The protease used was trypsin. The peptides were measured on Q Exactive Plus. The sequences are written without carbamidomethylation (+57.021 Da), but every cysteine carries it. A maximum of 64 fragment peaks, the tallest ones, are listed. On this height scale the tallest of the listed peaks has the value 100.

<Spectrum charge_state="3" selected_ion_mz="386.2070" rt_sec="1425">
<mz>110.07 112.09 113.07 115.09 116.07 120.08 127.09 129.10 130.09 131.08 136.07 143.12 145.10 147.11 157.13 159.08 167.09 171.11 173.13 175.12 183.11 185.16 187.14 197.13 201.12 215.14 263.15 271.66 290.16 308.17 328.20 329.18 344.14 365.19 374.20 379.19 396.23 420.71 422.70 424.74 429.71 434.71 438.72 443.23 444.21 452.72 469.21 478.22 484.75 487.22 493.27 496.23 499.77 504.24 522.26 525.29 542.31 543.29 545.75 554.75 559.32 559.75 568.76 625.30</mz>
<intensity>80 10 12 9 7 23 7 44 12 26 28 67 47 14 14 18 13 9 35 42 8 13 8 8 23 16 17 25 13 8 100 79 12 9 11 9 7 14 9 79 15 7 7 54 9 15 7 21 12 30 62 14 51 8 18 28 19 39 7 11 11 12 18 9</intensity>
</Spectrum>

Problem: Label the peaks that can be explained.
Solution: {"112.09": "immonium R-NH3", "131.08": "a2", "159.08": "b2", "175.12": "y1", "263.15": "y5-NH3²⁺", "271.66": "y5²⁺", "328.20": "y6²⁺", "344.14": "internal-LDD", "443.23": "y8²⁺", "499.77": "y9²⁺", "525.29": "y5-NH3", "542.31": "y5", "543.29": "y10²⁺"}

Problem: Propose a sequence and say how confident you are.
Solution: ASLDDLPGRGR (0.99)

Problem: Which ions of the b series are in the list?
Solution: b2.